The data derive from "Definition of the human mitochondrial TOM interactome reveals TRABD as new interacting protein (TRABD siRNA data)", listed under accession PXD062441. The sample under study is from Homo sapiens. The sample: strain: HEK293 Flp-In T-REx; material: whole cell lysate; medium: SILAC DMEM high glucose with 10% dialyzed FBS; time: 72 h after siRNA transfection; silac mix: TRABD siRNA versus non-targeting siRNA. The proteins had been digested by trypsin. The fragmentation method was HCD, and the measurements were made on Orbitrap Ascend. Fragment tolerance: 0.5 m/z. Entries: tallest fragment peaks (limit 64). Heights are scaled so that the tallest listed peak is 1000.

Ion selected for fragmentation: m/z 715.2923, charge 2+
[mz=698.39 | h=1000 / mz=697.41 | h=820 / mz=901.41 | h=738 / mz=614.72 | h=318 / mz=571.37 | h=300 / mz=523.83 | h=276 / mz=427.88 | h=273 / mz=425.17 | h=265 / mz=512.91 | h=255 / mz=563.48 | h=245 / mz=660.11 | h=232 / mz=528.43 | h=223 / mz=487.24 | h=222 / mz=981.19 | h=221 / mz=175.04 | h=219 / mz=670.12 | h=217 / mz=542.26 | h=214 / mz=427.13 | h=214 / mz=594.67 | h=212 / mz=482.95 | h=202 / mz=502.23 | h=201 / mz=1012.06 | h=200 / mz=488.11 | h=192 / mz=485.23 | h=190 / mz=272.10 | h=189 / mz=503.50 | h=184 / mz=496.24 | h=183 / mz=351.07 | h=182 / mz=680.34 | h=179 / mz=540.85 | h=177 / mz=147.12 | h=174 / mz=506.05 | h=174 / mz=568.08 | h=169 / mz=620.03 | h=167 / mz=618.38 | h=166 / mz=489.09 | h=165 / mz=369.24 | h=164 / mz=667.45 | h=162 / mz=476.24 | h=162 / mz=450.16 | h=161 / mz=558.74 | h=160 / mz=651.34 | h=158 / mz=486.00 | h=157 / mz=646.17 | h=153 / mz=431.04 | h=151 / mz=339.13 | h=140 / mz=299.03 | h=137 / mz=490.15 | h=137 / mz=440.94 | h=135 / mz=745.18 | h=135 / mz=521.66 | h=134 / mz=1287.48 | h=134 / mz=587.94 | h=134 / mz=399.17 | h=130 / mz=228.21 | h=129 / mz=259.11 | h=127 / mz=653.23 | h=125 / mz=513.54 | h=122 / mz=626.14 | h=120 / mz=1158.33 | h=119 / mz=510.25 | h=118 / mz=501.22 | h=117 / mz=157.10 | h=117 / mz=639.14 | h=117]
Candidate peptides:
  AAEEQGDDQDSEK[Label:13C(6)15N(2)], probability 40%
Precursor neutral mass: 1428.570 Da
Explained peaks: y5 at 614.72, y8 at 901.41, y10 at 1158.33, y11 at 1287.48, b3 at 272.10, a5 at 501.22